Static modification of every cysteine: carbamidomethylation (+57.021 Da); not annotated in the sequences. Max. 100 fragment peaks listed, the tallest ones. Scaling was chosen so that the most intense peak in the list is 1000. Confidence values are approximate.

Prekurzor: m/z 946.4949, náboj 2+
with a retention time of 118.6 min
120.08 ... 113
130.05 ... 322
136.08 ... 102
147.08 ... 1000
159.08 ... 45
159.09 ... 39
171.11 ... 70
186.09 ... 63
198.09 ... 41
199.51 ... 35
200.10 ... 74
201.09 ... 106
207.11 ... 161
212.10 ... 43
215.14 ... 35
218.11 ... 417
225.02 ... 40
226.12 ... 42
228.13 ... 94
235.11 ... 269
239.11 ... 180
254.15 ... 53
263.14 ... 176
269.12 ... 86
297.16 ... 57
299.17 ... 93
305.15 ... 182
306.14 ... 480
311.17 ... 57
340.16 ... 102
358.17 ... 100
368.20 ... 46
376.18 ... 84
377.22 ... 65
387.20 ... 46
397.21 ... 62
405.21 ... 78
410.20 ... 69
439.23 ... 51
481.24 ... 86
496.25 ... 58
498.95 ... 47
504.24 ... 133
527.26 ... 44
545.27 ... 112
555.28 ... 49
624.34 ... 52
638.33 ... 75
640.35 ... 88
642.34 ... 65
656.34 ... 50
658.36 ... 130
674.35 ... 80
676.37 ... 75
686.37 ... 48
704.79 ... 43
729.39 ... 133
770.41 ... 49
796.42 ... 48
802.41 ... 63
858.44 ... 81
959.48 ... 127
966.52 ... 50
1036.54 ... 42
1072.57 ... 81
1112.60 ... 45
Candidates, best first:
#1 SFAVGTLAETIQGLGAASAQ, almost certain
Modifications: none
Formula: C82H134N22O29
Calculated monoisotopic mass: 1890.9687 Da
Precursor error: +3.5 ppm
Backbone bonds with an ion: 11 of 19
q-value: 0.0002
Protein: Importin-4 (IPO4, Q8TEX9)
Protein positions: 876-895
Measured neutral mass: 1890.975 Da
Peptide ends: one end was not made by the enzyme
Order not fixed by the main ion series: S1-F2, G5-L7, A8-I11, G13-L14, G15-A16
Peak assignments: y1 = 147.08, b3 = 306.14, y2 = 218.11, y1-NH3 = 130.05, b2 = 235.11, y3 = 305.15, a2 = 207.11, y6 = 504.24, b8-H2O = 729.39, b7-H2O = 658.36, b10-H2O = 959.48, imm F = 120.08, b6-H2O = 545.27, y2-NH3 = 201.09, y4-H2O = 358.17, AVG internal = 228.13, IQG internal = 299.17, y4 = 376.18, b9-H2O = 858.44, b11-H2O = 1072.57, y8 = 674.35, b4 = 405.21, b7 = 676.37, y2-H2O = 200.10, AV internal = 171.11, a4 = 377.22, QG internal = 186.09, y9 = 802.41, y8-H2O = 656.34, b4-H2O = 387.20, GT internal = 159.08, TL internal = 215.14

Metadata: This one is from Homo sapiens. The sample: strain: SMS-CTR; material: rhabdomyosarcoma cell line; genotype: HRAS Q61K mutant; extract: multiplexed kinase inhibitor bead enrichment. The protease used was trypsin. For these measurements the instrument was Q Exactive HF and fragmentation was done by HCD.